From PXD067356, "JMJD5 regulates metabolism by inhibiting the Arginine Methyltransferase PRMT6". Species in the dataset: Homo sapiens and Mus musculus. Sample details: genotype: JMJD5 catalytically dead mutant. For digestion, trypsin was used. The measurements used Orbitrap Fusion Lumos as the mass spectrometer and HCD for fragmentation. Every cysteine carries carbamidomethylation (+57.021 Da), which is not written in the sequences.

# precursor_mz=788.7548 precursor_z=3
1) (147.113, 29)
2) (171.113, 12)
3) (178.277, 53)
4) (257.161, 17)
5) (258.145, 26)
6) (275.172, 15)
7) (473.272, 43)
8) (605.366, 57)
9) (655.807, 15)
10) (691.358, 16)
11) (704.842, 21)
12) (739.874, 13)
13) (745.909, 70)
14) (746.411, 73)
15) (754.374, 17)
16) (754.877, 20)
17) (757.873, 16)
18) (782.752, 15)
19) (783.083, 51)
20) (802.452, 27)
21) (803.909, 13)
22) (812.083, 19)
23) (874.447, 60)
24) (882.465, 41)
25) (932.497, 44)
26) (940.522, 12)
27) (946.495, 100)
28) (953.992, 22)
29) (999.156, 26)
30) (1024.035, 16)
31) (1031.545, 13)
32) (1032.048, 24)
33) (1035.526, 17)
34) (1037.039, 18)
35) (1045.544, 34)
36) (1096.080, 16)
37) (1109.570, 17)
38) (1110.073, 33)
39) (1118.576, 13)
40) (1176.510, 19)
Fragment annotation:
- 147.11: y(1)
- 257.16: y(2)-H2O
- 258.15: y(2)-NH3
- 275.17: y(2)
- 473.27: y(4)
- 745.91: b(13)^2+
- 746.41: b(13)^2+ 13C
- 782.75: prec-H2O^3+
- 783.08: prec-NH3^3+
- 802.45: b(14)^2+
- 874.45: y(7)
- 882.47: b(15)^2+
- 946.50: b(16)^2+
- 1037.04: b(18)-NH3^2+
- 1045.54: b(18)^2+
- 1109.57: b(19)^2+
- 1110.07: b(19)^2+ 13C
Candidate peptides:
#1 RLYPGSVYGRLIDLCQPTQK [0.90]
PTMs: only the fixed ones | Chemical formula: C105H170N30O30S | Intensity explained: 57% | Bond coverage: 6 of 19 | Precursor neutral mass: 2363.243 Da